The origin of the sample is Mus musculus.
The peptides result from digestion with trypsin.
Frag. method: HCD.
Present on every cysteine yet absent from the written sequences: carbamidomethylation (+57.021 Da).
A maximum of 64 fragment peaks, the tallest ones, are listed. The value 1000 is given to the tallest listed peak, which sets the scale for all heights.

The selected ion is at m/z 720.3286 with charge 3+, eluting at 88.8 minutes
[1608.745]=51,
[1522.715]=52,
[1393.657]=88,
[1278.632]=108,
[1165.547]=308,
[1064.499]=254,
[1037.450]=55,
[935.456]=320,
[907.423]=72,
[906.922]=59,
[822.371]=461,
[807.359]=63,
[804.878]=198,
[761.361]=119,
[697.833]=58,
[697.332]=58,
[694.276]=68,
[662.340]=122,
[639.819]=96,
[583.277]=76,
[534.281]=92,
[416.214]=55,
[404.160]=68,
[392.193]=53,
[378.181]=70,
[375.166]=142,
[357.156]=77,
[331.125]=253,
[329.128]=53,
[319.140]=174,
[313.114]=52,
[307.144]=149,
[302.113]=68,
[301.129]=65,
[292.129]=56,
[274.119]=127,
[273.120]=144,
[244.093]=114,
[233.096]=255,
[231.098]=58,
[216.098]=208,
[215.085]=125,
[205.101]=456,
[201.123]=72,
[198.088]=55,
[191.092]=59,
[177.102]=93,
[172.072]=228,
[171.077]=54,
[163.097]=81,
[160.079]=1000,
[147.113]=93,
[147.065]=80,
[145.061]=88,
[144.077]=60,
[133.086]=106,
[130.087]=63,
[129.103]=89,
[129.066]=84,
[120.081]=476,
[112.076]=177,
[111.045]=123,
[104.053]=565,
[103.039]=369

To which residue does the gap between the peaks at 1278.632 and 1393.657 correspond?
They sit 115.025 apart, and that matches aspartate (D) (residue mass 115.027).

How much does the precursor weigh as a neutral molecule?
2157.964 Da, found by subtracting 1.00728 from the m/z and multiplying the difference by 3.

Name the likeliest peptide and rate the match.
- MTNGFSGADLTEICQRACK [confident]

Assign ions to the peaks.
147.113 y1 | 307.144 y2 | 378.181 y3 | 534.281 y4 | 662.340 y5 | 822.371 y6 | 935.456 y7 | 1064.499 y8 | 1165.547 y9 | 583.277 y9++ | 1278.632 y10 | 639.819 y10++ | 1393.657 y11 | 697.332 y11++ | 761.361 y13++ | 1608.745 y14 | 804.878 y14++ | 906.922 y16++ | 233.096 b2 | 404.160 b4 | 129.103 y1-H2O | 130.087 y1-NH3 | 215.085 b2-H2O | 329.128 b3-H2O | 205.101 a2 | 319.140 a3 | 129.066 int(GA) | 144.077 int(NG-CO) | 145.061 int(SG) | 172.072 int(NG) | 198.088 int(TN-H2O) | 216.098 int(TN) | 231.098 int(TE) | 244.093 int(GAD) | 273.120 int(TNG) | 274.119 int(GFS-H2O) | 292.129 int(GFS) | 331.125 int(SGAD) | 104.053 M immonium | 120.081 F immonium | 697.833 y11++ isotope | 907.423 y16++ isotope